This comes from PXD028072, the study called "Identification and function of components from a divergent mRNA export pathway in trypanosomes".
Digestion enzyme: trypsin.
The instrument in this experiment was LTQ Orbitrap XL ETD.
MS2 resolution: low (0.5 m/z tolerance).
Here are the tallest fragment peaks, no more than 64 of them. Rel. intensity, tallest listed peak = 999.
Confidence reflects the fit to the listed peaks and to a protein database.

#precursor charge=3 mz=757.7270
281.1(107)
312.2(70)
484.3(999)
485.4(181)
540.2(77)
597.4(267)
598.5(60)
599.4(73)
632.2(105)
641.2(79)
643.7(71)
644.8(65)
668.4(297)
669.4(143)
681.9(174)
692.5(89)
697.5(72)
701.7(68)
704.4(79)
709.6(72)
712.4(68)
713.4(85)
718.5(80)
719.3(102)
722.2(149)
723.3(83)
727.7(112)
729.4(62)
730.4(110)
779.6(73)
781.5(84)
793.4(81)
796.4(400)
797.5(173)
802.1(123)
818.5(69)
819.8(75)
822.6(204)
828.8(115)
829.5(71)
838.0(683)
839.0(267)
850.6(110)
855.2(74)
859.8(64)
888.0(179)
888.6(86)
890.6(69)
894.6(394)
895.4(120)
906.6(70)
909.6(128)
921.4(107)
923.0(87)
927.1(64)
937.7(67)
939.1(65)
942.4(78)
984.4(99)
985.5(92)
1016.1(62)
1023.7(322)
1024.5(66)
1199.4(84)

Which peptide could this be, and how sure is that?
FYNDTITESQYLQAIPVLR
How sure: secure
Lower-ranked matches: none found

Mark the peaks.
y4 (484.3), y4 isotope (485.4), b4 (540.2), y5 (597.4), y5 isotope (598.5), b5 (641.2), y6 (668.4), y6 isotope (669.4), b11²⁺ (681.9), b12-H2O²⁺ (729.4), b13-H2O²⁺ (793.4), y7 (796.4), y7 isotope (797.5), b14-H2O²⁺ (828.8), b14²⁺ (838.0), b7 (855.2), b15²⁺ (894.6), y8 (909.6), b8 (984.4), b10 (1199.4)

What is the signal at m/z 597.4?
m/z 597.4 is assigned as y5, that is, the last 5 residues (IPVLR), charge 1+.

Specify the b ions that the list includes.
b4, b5, b7, b8, b10, b11, b14 and b15.

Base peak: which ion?
The peak at m/z 484.3 is y4: the last 4 residues (PVLR), charge 1+.